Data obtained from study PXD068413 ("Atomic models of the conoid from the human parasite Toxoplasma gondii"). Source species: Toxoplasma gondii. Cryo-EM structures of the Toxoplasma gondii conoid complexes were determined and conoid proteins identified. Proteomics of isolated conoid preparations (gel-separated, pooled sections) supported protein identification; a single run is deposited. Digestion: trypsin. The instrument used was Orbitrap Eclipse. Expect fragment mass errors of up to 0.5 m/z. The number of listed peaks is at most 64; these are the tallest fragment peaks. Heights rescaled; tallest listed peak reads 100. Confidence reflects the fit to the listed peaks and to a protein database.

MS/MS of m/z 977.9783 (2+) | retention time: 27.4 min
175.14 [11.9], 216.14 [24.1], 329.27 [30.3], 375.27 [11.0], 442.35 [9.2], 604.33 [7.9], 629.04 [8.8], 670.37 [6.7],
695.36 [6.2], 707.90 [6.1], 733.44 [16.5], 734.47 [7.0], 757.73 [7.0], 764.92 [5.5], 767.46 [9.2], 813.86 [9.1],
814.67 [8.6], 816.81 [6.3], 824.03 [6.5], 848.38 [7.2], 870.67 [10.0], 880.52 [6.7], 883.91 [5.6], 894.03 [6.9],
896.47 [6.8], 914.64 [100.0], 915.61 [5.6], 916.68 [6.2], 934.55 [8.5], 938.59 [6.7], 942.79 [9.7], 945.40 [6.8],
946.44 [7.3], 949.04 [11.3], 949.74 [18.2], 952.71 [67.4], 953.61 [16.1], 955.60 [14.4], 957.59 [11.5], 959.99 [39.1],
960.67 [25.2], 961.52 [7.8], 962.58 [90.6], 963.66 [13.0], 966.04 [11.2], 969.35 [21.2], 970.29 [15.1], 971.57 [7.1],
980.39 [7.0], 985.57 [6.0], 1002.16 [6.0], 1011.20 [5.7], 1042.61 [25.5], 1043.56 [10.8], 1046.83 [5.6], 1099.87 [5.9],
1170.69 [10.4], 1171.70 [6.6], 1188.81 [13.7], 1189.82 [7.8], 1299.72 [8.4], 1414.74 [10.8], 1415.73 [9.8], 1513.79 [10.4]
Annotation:
mz,ion
175.14,y1
375.27,y3
604.33,y6
733.44,y7
848.38,y8
985.57,y9
1042.61,y10
1170.69,y11
1299.72,y12
1414.74,y13
707.90,y13^2
1513.79,y14
813.86,y15^2
870.67,y16^2
934.55,y17^2
216.14,b2
329.27,b3
442.35,b4
767.46,b7-H2O
896.47,b8-NH3
952.71,b9-H2O
969.35,precursor-H2O^2
734.47,y7 iso1
1043.56,y10 iso1
1171.70,y11 iso1
1415.73,y13 iso1
Assignment: SQLLVDEKGHDEGGDLSR
Certainty: 99%
Mods: none | Intensity explained: 40% | Bond coverage: 14 of 17 | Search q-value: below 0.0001 | Protein: Cyclic nucleotide-binding domain-containing protein (TGME49_295850, A0A125YQM1) | Position in protein: 613-630 | Protein's organism: Toxoplasma gondii | Order not shown by the fragments: G13-D15, L16-S17